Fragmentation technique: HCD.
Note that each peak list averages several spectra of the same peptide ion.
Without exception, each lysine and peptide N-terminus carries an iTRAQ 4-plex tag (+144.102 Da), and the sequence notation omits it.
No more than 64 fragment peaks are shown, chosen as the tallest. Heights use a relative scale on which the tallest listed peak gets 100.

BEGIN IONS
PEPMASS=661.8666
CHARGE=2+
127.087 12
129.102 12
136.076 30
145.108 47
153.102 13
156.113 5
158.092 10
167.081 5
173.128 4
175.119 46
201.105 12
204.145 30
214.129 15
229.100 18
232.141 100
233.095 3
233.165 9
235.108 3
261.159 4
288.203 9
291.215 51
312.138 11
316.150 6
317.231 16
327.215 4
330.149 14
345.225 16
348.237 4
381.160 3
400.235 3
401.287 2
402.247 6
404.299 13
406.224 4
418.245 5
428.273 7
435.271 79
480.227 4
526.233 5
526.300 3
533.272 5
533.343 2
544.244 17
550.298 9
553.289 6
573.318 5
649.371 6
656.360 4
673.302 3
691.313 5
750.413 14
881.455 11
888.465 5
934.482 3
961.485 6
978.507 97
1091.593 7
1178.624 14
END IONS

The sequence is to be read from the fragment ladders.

The 2+ precursor at m/z 661.8666 corresponds to a neutral mass of 1321.719 Da.

y fragments, read from the C-terminus, starting with one water and one proton (19.018):
y1 175.119: +156.101 = R
y2 288.203: +113.084 = L/I
y3 435.271: +147.068 = F
y4 550.298: +115.027 = D
y5 649.371: +99.073 = V
y6 750.413: +101.042 = T
y7 881.455: +131.042 = M
y8 978.507: +97.052 = P
y9 1091.593: +113.086 = L/I
MH+ exceeds the last y ion by 231.13, corresponding to S with the terminal +144.10

b ladder (N-terminus first), start = proton (1.007):
b1 232.141: +231.134 = S with the terminal +144.10
b2 345.225: +113.084 = L/I
b4 573.318: +228.093 = a gap that fits D + L/I, or E + V, or M + P, or N + N (order open)
b? 888.465: +315.147 = residues left unassigned
Last b -> MH+ - H2O (whole peptide): 416.25 = residues left unassigned

We match the spectrum to SIPMTVDFIR, calculated mass 1321.719 Da. Note that the steps do not separate L from I.

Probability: 99%
Marked peaks:
cleaved tag	145.108
y_1-NH3	158.092
y_1	175.119
int. PM-CO	201.105
a_1	204.145
int. PM	229.100
b_1	232.141
int. MT	233.095
int. FI-CO	233.165
int. FI	261.159
y_2	288.203
int. PMT-H2O	312.138
int. TVD	316.150
a_2	317.231
b_2-H2O	327.215
int. PMT	330.149
b_2	345.225
y_3-NH3	418.245
y_3	435.271
y_4-NH3	533.272
int. PMTVD	544.244
y_4	550.298
b_4	573.318
y_5	649.371
b_5-H2O	656.360
int. PMTVDF	691.313
y_6	750.413
y_7	881.455
b_7	888.465
y_8-NH3	961.485
y_8	978.507
y_9	1091.593